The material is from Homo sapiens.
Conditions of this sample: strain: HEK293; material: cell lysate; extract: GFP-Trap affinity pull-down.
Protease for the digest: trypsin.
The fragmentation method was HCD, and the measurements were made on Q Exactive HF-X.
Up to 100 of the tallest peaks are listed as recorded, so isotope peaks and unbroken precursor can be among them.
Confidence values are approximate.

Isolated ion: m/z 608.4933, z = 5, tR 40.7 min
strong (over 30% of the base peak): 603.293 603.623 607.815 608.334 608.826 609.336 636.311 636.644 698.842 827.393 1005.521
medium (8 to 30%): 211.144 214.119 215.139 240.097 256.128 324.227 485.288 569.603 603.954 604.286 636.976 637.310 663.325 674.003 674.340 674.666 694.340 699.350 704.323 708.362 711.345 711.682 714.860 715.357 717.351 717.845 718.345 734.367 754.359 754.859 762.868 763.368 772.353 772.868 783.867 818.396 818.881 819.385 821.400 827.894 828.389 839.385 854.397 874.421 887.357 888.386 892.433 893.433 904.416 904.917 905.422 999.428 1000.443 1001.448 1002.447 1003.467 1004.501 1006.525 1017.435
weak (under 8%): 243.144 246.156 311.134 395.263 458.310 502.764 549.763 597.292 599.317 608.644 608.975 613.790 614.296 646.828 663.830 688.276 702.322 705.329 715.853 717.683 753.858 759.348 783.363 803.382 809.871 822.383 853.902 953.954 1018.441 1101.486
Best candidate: SLKEEDGEEIVTYDHLCKNCHHVIAR
How sure: probable
Intensity explained: 6%; Cleavages seen: 6 of 25; Stretches of unproven order: S1-D6, I10-H22, V23-I24, A25-R26
Marked peaks:
  246.16 y2
  458.31 y4
  702.32 b6
  759.35 b7
  818.40 y7-NH3
  888.39 b8
  999.43 b9-H2O
  1017.44 b9
  1018.44 b9+i